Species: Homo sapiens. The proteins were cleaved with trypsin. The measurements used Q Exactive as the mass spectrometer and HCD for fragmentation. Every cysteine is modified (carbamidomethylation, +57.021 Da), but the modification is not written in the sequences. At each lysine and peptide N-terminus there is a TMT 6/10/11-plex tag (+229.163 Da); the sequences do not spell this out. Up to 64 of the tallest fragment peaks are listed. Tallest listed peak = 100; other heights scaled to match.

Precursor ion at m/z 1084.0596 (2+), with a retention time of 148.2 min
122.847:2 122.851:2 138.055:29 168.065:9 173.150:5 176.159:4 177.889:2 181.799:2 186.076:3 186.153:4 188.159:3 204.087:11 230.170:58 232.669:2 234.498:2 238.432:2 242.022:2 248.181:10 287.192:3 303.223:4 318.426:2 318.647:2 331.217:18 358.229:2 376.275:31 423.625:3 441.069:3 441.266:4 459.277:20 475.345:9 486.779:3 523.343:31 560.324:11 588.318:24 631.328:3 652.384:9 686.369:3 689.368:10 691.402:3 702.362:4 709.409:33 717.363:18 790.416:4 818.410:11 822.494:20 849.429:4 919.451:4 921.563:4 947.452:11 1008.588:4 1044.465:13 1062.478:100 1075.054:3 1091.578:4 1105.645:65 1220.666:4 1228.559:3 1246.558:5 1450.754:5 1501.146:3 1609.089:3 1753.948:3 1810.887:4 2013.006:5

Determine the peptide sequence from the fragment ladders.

Taking the precursor at m/z 1084.0596 with its charge of 2+, we get a neutral mass of 2166.105 Da.

With water plus a proton (19.018) as the starting point, the y ladder from the C-terminus reads:
y1 376.275: +357.257 = K(+229.16)
y2 523.343: +147.068 = F
y3 652.384: +129.041 = E
y4 709.409: +57.025 = G
y5 822.494: +113.085 = L/I
y6 921.563: +99.069 = V
y7 1008.588: +87.025 = S
y8 1105.645: +97.057 = P
y9 1220.666: +115.021 = D
y11 1450.754: +230.088 = a mass that would fit E + T
The whole peptide (MH+) lies 716.36 above the last y ion, matching an unread stretch

From a start of one proton (1.007), the b ions read from the N-terminal end:
b1 331.217: +330.210 = T with the terminal +229.16
b2 459.277: +128.060 = Q
b3 588.318: +129.041 = E
b4 717.363: +129.045 = E
b5 818.410: +101.047 = T
b6 947.452: +129.042 = E
b7 1062.478: +115.026 = D
b9 1246.558: +184.080 = a mass that would fit P + S

The peptide matched here is TQEETEDPSVIGEFK; its mass is calculated as 2166.110 Da. Note that the steps do not separate L from I.

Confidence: high, 99%
Interpreted peaks: y1 (376.28); y2 (523.34); y3 (652.38); y4 (709.41); y5 (822.49); y6 (921.56); y7 (1008.59); y8 (1105.65); y9 (1220.67); y11 (1450.75); y12^2+ (790.42); b1 (331.22); b2 (459.28); b3 (588.32); b4 (717.36); b5 (818.41); b6 (947.45); b7 (1062.48); b9 (1246.56); y4-H2O (691.40); b2-H2O (441.27); b7-H2O (1044.47); b9-H2O (1228.56); a1 (303.22); a3 (560.32); a4 (689.37); a6 (919.45); precursor-H2O^2+ (1075.05); whole tag (230.17)